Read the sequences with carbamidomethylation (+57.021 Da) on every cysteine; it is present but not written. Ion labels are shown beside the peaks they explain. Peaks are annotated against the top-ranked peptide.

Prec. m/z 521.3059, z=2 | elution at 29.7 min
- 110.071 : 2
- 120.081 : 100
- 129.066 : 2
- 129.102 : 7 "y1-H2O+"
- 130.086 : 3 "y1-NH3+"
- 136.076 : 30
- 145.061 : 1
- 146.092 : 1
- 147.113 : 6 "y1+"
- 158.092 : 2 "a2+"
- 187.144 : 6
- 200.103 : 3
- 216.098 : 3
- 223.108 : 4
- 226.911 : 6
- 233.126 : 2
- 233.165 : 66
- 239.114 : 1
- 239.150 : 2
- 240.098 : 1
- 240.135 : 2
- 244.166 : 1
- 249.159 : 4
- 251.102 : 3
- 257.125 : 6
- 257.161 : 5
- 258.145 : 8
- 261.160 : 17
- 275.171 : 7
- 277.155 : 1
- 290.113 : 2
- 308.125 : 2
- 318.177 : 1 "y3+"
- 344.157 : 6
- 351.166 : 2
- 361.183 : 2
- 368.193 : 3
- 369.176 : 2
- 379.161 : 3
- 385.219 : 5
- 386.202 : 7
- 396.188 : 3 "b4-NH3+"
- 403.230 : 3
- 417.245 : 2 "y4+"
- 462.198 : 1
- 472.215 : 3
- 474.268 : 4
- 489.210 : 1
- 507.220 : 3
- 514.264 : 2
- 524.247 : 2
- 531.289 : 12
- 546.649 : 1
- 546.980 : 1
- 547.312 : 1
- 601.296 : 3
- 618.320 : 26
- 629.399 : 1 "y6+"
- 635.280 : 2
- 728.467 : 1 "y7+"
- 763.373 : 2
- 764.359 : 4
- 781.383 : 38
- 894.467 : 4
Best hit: NAQVVLVGNK
Estimated confidence: 0.85
Could also be: none
Formula: C45H80N14O14; Explained intensity: 6%; Cleavages seen: 5 of 9; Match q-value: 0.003; Precursor neutral mass: 1040.597 Da; Termini: one end was not made by the enzyme; Order taken from the database: N1-Q3, V5-L6, G8-N9

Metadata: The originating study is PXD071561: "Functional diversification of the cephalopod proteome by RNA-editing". The biological material was derived from Doryteuthis pealeii. Digestion protease: trypsin. Which instrument and fragmentation? Orbitrap Exploris 480 and HCD.